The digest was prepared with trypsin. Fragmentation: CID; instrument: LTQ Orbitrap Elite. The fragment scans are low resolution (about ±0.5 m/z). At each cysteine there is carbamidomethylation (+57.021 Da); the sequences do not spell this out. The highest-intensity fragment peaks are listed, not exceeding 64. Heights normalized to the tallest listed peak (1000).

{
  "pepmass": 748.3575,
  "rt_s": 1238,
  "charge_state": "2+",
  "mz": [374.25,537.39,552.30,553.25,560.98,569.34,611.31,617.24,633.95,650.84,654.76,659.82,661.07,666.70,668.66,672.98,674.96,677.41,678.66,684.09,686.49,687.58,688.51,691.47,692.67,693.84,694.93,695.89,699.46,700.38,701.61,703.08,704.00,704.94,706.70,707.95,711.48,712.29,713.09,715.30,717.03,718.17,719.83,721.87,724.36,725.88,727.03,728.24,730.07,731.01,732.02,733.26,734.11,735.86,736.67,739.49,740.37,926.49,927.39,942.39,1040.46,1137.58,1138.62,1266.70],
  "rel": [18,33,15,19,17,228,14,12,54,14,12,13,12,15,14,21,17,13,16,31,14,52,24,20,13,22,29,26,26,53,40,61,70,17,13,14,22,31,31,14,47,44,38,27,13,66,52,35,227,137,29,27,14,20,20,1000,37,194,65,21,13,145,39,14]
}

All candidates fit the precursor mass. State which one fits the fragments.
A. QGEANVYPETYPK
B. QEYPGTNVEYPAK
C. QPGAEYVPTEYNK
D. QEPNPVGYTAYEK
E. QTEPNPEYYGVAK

E (QTEPNPEYYGVAK).

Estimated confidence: 99%
Peaks accounted for:
739.49: p-H2O^2+
569.34: y10^2+
926.49: y8
1137.58: y10
927.39: y8 M+1
633.95: y11^2+
700.38: y6
1138.62: y10 M+1
537.39: y5
942.39: b8-NH3